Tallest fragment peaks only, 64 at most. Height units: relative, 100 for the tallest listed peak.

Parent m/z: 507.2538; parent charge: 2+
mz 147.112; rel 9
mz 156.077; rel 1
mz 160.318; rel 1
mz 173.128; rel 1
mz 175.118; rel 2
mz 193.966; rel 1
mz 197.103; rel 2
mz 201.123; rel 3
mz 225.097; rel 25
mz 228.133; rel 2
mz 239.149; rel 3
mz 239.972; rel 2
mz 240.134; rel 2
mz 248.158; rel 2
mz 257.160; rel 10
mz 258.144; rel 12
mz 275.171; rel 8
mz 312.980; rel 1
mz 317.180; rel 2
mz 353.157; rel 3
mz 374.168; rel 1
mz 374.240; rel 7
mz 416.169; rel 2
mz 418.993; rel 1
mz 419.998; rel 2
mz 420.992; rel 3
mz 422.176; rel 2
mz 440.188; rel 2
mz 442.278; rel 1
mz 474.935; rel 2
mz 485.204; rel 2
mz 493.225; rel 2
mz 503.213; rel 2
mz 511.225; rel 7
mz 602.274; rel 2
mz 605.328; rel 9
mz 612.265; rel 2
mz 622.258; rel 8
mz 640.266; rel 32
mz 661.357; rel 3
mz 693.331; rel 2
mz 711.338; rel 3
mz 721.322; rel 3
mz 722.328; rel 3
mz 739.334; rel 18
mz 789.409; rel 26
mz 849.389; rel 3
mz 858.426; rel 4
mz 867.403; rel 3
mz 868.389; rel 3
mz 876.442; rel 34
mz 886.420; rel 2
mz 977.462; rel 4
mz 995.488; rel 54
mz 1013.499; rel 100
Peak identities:
147.112  y1 +K
275.171  y2 +Q
374.240  y3 +V
661.357  y6 +SAE
789.409  y8 +GA
876.442  y9 +S
225.097  b2 +HS
353.157  b4 +GA
440.188  b5 +S
511.225  b6 +A
640.266  b7 +E
739.334  b8 +V
867.403  b9 +Q
257.160  y2-H2O
258.144  y2-NH3
858.426  y9-H2O
422.176  b5-H2O
622.258  b7-H2O
721.322  b8-H2O
849.389  b9-H2O
197.103  a2
711.338  a8
1013.499  p
228.133  internal VQ
First choice: HSGASAEVQK (confidence 0.99)
PTMs: none; Chemical formula: C41H68N14O16; Monoisotopic mass: 1012.4938 Da; Precursor mass error: -0.7 ppm; Intensity explained: 73%; Bonds covered: 8 of 9; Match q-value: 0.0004; Source protein: DnaJ homolog subfamily C member 7 (DNAJC7, Q99615); Taxon: Homo sapiens; Measured neutral mass: 1012.493 Da

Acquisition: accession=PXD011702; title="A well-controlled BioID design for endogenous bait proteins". The material is from Homo sapiens. Sample details: strain: HCT116; material: cells; treatment: doxorubicin and biotin; dose: doxorubicin 1 µM; biotin 50 µM; time: 24 h; medium: McCoy's 5A with dialyzed FBS; extract: streptavidin enrichment of biotinylated proteins. Peptides were generated by digestion with trypsin. For these measurements the instrument was Q Exactive. Fragments with a clear isotope pattern were recalculated as singly charged ions.